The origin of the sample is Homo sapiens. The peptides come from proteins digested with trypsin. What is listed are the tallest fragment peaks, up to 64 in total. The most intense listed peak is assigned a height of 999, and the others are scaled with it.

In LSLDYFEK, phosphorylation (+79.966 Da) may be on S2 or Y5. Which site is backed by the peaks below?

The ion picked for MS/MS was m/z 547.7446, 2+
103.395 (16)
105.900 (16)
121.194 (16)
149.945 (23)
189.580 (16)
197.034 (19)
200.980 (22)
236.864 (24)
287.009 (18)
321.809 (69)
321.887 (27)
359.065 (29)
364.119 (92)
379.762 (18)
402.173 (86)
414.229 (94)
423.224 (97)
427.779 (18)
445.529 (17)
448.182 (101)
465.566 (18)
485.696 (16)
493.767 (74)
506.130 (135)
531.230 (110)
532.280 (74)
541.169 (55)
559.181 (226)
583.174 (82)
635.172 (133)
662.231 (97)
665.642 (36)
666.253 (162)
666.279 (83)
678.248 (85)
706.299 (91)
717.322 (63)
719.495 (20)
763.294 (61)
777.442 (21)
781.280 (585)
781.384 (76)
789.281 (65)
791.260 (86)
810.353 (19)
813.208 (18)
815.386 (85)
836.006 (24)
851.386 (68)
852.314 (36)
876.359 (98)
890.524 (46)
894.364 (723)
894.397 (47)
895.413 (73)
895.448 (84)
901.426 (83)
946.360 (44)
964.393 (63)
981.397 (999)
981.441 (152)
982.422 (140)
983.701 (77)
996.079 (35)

With the modification at Y5, the peptide reads LSLDY(+79.97)FEK. Take y4 at 666.253, y5 at 781.280 and y6 at 894.364: this evidence fits Y5 and not S2.

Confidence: 99%
Fragment annotation: {"y3": 423.224, "y4": 666.253, "y5": 781.280, "y6": 894.364, "y7": 981.397, "y6-H2O": 876.359, "int DY(+79.97)": 359.065, "int DY(+79.97)F": 506.130, "int SLDY(+79.97)": 559.181, "int DY(+79.97)FE": 635.172}